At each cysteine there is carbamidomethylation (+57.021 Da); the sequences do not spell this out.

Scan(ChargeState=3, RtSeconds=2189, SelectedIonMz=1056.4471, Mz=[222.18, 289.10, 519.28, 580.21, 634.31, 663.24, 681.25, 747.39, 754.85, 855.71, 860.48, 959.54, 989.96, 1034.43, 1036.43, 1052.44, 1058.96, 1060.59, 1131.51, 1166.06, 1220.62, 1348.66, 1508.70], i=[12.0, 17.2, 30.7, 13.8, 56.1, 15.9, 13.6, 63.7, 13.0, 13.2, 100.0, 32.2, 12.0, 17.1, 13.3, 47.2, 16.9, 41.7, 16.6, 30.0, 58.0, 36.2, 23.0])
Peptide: EDFGMTGTNVGCDTSSCGACTVLLDGESVK
Reliability: strong, 90%
Modified residues: only the fixed ones
Chemical formula: C126H203N35O52S4
Calculated mass: 3166.3199 Da
Error: -0.1 ppm
Protein's organism: Ferrimicrobium acidiphilum
Neutral mass: 3166.319 Da
Residues the ladder does not order: E1-M5, G7-V10, G11-S16, G18-A19, G26-K30
Fragment ions: y5 = 519.28; y6 = 634.31; y7 = 747.39; y8 = 860.48; y9 = 959.54; y10 = 1060.59; y11 = 1220.62; y13 = 1348.66; y14 = 1508.70; y14++ = 754.85; b5 = 580.21; b6 = 681.25; b10 = 1052.44; b6-H2O = 663.24; b10-H2O = 1034.43; CGA internal = 289.10

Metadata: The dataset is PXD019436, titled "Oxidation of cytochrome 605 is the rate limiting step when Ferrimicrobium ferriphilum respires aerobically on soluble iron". Species of origin: Ferrimicrobium acidiphilum DSM 19497. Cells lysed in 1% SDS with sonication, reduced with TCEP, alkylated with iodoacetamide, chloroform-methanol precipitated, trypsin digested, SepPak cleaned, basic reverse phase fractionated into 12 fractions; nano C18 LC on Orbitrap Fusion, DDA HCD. The sample: strain: DSM 19497; material: cells. The enzyme used for digestion was trypsin. Tandem mass spectra were obtained on Orbitrap Fusion by means of HCD fragmentation.